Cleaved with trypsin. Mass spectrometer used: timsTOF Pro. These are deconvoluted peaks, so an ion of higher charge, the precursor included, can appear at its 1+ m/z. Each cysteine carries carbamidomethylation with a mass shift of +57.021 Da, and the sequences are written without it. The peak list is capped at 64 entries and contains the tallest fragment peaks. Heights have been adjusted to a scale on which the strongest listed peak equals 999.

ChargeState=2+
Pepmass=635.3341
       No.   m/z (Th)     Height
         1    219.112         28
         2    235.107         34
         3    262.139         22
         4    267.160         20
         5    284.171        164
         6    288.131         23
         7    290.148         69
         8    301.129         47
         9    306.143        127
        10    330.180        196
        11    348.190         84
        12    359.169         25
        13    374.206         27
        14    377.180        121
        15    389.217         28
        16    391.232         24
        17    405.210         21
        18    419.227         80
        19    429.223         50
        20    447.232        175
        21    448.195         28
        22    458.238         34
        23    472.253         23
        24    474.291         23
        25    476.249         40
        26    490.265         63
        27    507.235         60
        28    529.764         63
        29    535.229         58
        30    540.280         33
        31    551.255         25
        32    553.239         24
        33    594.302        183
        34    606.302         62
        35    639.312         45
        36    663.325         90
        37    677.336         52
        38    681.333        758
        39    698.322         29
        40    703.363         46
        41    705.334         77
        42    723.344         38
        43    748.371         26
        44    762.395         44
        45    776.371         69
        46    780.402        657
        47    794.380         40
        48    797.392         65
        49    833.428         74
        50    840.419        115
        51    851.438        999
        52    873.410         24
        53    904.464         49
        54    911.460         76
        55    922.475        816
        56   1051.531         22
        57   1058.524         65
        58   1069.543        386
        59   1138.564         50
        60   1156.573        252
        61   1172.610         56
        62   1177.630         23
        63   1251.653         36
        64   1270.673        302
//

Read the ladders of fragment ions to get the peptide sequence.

The precursor m/z of 635.3341 at charge 2+ translates to a neutral mass of 1268.654 Da.

y ladder (C-terminus first), start = water + proton (19.018):
y2 284.171: +265.153 = a mass that would fit H + K
y3 447.232: +163.061 = Y
y4 594.302: +147.070 = F
y5 681.333: +87.031 = S
y6 780.402: +99.069 = V
y7 851.438: +71.036 = A
y8 922.475: +71.037 = A
y9 1069.543: +147.068 = F
y10 1156.573: +87.030 = S
MH+ - last y ion: 113.09 = L/I

Take a proton (1.007) as the start and read the b series from the N-terminus:
b(n) 348.190: +347.183 = an unresolved gap
b(n) 419.227: +71.037 = A
b(n) 490.265: +71.038 = A

That gives LSFAAVSFY(265.153 Da); these steps do not settle the rest. Leu and Ile weigh the same, so both are written L.

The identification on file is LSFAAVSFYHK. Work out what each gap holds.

Gap 265.153 -> HK (265.154)
The whole peptide comes to 1268.655 Da, against 1268.654 measured.

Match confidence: confident, 99%
Annotation: 284.171 = y(2); 447.232 = y(3); 594.302 = y(4); 681.333 = y(5); 780.402 = y(6); 851.438 = y(7); 922.475 = y(8); 1069.543 = y(9); 1156.573 = y(10); 348.190 = b(3); 419.227 = b(4); 490.265 = b(5); 429.223 = y(3)-H2O; 663.325 = y(5)-H2O; 762.395 = y(6)-H2O; 833.428 = y(7)-H2O; 904.464 = y(8)-H2O; 1051.531 = y(9)-H2O; 1138.564 = y(10)-H2O; 330.180 = b(3)-H2O; 472.253 = b(5)-H2O; 391.232 = a(4); 219.112 = internal-FA; 235.107 = internal-SF; 288.131 = internal-SFA-H2O; 290.148 = internal-FAA; 301.129 = internal-YH; 306.143 = internal-SFA; 377.180 = internal-SFAA; 389.217 = internal-FAAV; 405.210 = internal-AVSF; 448.195 = internal-FYH; 535.229 = internal-SFYH